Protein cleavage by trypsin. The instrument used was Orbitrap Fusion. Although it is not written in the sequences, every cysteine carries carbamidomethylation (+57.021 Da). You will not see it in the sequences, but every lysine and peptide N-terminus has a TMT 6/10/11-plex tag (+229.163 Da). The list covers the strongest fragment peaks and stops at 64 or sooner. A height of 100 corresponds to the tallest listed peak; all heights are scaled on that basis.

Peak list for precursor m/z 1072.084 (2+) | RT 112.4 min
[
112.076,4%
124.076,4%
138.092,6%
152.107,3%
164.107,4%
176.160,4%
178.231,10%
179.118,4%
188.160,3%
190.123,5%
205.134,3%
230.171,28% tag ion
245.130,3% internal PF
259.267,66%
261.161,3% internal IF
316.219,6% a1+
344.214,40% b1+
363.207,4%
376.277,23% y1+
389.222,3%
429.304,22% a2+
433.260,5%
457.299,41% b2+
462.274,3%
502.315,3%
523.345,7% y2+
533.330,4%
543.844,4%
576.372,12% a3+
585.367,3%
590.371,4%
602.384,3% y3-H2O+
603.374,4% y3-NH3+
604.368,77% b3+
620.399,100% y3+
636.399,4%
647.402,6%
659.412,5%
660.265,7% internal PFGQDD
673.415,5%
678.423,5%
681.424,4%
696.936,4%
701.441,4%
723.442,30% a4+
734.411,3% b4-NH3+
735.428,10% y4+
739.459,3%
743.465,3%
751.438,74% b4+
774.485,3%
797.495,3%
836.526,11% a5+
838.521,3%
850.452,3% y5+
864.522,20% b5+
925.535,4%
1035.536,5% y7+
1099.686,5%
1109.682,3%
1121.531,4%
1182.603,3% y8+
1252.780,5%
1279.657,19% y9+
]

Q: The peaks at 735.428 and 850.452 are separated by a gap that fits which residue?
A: Peak-to-peak difference 115.024; matches aspartate (D), residue mass 115.027.

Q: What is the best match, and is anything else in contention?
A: NIFFIPFGQDDPFK
Chance of being right: 0.99
Other contenders: none